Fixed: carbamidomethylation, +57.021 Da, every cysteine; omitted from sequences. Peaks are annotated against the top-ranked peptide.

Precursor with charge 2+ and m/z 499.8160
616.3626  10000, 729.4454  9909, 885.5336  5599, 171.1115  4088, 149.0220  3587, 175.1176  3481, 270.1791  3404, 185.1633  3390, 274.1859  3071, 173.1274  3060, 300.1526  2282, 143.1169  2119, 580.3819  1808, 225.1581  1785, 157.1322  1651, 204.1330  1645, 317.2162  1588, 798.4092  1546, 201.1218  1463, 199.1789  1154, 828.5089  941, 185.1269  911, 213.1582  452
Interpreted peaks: 204.1330 is y2 +GK; 317.2162 is y3 +L; 616.3626 is y6 +AN[Deamidated]L; 729.4454 is y7 +I; 828.5089 is y8 +V; 885.5336 is y9 +G; 171.1115 is b2 +LG; 270.1791 is b3 +V; 143.1169 is a2; 157.1322 is internal IA-CO; 185.1269 is internal IA; 185.1633 is internal VI-CO; 213.1582 is internal VI; 300.1526 is internal IAN[Deamidated]
Best match: LGVIAN[Deamidated]LLGK (confidence 95%)
Monoisotopic mass: 997.6172 Da; Intensity explained: 70%; Cleavages seen: 6 of 9; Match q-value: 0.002; Measured neutral mass: 997.617 Da; Stretches of unproven order: A5-L7, G9-K10

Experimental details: Sample details: organism: Homo sapiens; material: dental calculus (ancient). Proteins were cut into peptides with trypsin. The peptides were measured on Q Exactive HF.